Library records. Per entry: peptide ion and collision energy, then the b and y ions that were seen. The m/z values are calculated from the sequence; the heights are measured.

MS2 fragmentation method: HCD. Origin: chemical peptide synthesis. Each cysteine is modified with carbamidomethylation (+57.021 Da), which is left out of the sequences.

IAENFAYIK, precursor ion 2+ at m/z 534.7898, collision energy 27
147.113	103	y1
185.128	599	b2
260.197	79	y2
314.171	62	b3
321.186	4	y5 2+
378.208	4	y6 2+
423.260	114	y3
428.214	20	b4
442.729	17	y7 2+
478.248	35	y8 2+
494.297	110	y4
575.282	17	b5
641.366	114	y5
646.320	10	b6
755.409	294	y6
809.383	27	b7
884.451	999	y7
922.467	8	b8
955.488	878	y8

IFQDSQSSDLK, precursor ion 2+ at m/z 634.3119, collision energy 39
147.113	496	y1
260.197	999	y2
261.160	311	b2
375.224	241	y3
389.218	43	b3
462.256	360	y4
504.236	19	y9 2+
504.245	19	b4
549.288	653	y5
591.277	21	b5
677.346	129	y6
764.378	514	y7
879.405	640	y8
1007.464	252	y9
1154.532	124	y10

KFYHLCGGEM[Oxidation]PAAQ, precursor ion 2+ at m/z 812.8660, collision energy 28
147.076	434	y1
218.114	520	y2
289.151	59	y3
386.203	999	y4
439.234	80	b3
533.239	72	y5
546.750	167	b9 2+
576.293	171	b4
620.268	900	b10 2+
668.794	110	b11 2+
689.377	185	b5
704.313	571	b12 2+
739.831	275	b13 2+
849.408	85	b6
963.451	61	b8
1092.493	356	b9
1186.498	47	y11
1239.529	577	b10
1407.618	87	b12
1478.656	87	b13

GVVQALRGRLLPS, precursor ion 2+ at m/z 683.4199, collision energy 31
106.050	32	y1
157.097	101	b2
203.103	999	y2
256.166	86	b3
316.187	69	y3
469.288	344	b9 2+
525.830	178	b10 2+
582.372	791	b11 2+
605.375	50	y11 2+
630.899	163	b12 2+
642.393	198	y6
724.446	86	b7
781.468	66	b8

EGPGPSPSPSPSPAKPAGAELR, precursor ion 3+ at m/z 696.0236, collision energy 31
175.119	28	y1
187.071	20	b2
284.124	21	b3
288.203	51	y2
341.146	41	b4
357.201	125	y7 2+
417.246	7	y3
421.248	41	y8 2+
505.293	93	y10 2+
525.230	28	b6
545.304	33	y5
548.809	9	y11 2+
597.336	151	y12 2+
616.341	31	y6
622.283	10	b7
640.852	42	y13 2+
687.338	11	b15 2+
689.378	445	y14 2+
709.315	19	b8
713.394	552	y7
732.894	153	y15 2+
781.420	999	y16 2+
824.936	152	y17 2+
841.489	31	y8
873.463	413	y18 2+
901.973	213	y19 2+
912.526	20	y9
950.500	27	y20 2+
1009.579	69	y10
1077.485	19	b12
1096.611	10	y11
1193.664	45	y12
1245.575	20	b14
1377.749	21	y14
1464.781	8	y15

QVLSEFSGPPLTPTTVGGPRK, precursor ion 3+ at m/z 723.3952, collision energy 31
147.113	61	y1
341.218	34	b3
456.767	369	y9 2+
507.291	144	y10 2+
514.310	179	y5
612.359	95	y12 2+
613.378	93	y6
704.361	23	b6
714.426	116	y7
791.393	26	b7
815.473	80	y8
912.526	999	y9
945.468	201	b9
1013.574	189	y10
1126.658	32	y11
1155.604	48	b11
1223.711	64	y12
1256.652	29	b12

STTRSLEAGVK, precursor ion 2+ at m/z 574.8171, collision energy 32
147.113	702	y1
189.087	43	b2
246.181	130	y2
303.203	153	y3
374.240	344	y4
388.201	33	b7 2+
423.719	35	b8 2+
430.253	8	y8 2+
446.236	48	b4
452.230	64	b9 2+
480.777	22	y9 2+
501.764	10	b10 2+
503.282	42	y5
531.301	22	y10 2+
533.268	29	b5
616.366	19	y6
646.352	71	b6
703.398	76	y7
775.394	472	b7
846.432	154	b8
903.453	999	b9
960.547	24	y9
1002.521	599	b10

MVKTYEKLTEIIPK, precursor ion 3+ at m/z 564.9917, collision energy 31
147.113	232	y1
231.116	112	b2
244.166	999	y2
357.250	37	y3
440.733	19	b7 2+
460.259	31	b4
470.334	51	y4
471.305	41	y8 2+
497.276	67	b8 2+
599.376	53	y5
612.321	55	b10 2+
617.358	56	y10 2+
623.322	32	b5
667.882	149	y11 2+
668.863	135	b11 2+
700.424	162	y6
725.405	42	b12 2+
731.929	305	y12 2+
752.365	44	b6
781.464	113	y13 2+
813.508	90	y7
880.460	46	b7
993.544	35	b8

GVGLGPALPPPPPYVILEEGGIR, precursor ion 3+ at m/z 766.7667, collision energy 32
175.119	530	y1
214.119	305	b3
327.203	233	b4
384.224	249	b5
402.246	432	y4
531.289	467	y5
660.331	916	y6
665.398	736	b8
671.872	818	y12 2+
720.398	864	y13 2+
762.451	690	b9
768.925	285	y14 2+
773.415	970	y7
817.451	506	y15 2+
859.504	220	b10
886.499	844	y8
985.568	278	y9
1148.631	260	y10
1245.684	999	y11
1342.737	717	y12
1439.789	391	y13

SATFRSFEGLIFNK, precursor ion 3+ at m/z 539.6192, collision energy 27
131.081	354	y2 2+
147.113	37	y1
159.076	240	b2
260.124	29	b3
261.156	117	y2
261.158	117	y4 2+
282.150	3	b5 2+
317.700	12	y5 2+
325.666	3	b6 2+
346.211	9	y6 2+
408.224	184	y3
463.722	5	b8 2+
492.233	9	b9 2+
521.308	184	y4
548.775	6	b10 2+
563.294	11	b5
605.833	43	y10 2+
634.392	28	y5
650.326	17	b6
679.367	203	y11 2+
691.414	167	y6
729.891	999	y12 2+
765.409	87	y13 2+
797.394	24	b7
820.456	41	y7
926.437	23	b8
967.525	3	y8
983.458	54	b9
1054.557	6	y9
1096.542	24	b10
1209.626	3	b11